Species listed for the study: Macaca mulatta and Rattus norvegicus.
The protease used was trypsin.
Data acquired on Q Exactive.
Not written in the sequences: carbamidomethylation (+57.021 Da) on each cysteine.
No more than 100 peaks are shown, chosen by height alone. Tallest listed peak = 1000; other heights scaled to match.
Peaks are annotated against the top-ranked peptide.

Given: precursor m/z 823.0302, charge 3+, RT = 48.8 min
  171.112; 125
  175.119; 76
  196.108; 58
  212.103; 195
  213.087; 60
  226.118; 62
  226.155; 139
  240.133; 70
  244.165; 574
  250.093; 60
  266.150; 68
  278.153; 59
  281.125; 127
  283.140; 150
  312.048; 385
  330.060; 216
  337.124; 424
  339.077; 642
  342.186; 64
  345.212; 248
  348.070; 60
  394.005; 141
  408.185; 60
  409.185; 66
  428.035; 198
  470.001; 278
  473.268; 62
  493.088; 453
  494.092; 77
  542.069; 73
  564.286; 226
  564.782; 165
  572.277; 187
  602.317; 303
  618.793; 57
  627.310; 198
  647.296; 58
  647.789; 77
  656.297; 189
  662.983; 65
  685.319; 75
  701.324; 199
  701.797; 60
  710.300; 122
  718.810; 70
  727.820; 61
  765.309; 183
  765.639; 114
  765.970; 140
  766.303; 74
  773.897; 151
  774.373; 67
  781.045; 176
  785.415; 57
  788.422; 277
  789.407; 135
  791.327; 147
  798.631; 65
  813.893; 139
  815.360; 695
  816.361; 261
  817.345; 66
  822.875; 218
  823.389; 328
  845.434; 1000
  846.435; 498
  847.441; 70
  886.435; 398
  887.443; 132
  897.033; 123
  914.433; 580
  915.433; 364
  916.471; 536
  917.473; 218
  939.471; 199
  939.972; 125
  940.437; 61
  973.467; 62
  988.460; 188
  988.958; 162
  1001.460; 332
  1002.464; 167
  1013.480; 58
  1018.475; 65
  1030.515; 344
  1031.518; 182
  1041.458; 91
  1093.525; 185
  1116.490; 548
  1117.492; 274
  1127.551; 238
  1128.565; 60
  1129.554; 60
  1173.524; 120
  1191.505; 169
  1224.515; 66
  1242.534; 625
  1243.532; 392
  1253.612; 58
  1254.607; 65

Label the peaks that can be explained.
ion	m/z
y2 +PK	244.165
y3 +T	345.212
y4 +Q	473.268
y5 +E	602.317
y7 +SV	788.422
y8 +G	845.434
y9 +A	916.471
y10 +N	1030.515
y11²⁺ +P	564.286
y12²⁺ +S(ph)	647.789
b3 +ANR	342.186
b5 +TE	572.277
b6 +E	701.324
b7 +N	815.360
b7²⁺	408.185
b8 +V	914.433
b9 +S	1001.460
b10 +D	1116.490
b11 +G	1173.524
y2-H2O	226.155
y10-NH3	1013.480
y13-H3PO4	1253.612
y13-H3PO4²⁺	627.310
b12-H3PO4	1242.534
a8	886.435
a9	973.467
precursor-NH3³⁺	817.345
int(PN)	212.103
int(PNA)	283.140
b7 M+1	816.361
y8 M+1	846.435
y8 M+2	847.441
a8 M+1	887.443
b8 M+1	915.433
y9 M+1	917.473
b9 M+1	1002.464
y10 M+1	1031.518
b10 M+1	1117.492
b12-H3PO4 M+1	1243.532
y13-H3PO4 M+1	1254.607

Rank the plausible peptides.
ANRTEENVSDGS(ph)PNAGSVEQTPK, probability 99%

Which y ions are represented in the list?
y2, y3, y4, y5, y7, y8, y9, y10, y11 and y12.

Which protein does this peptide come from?
Cyclin-dependent kinase inhibitor 1B (CDKN1B, A0A1D5RC88, Macaca mulatta), residues 167 to 189.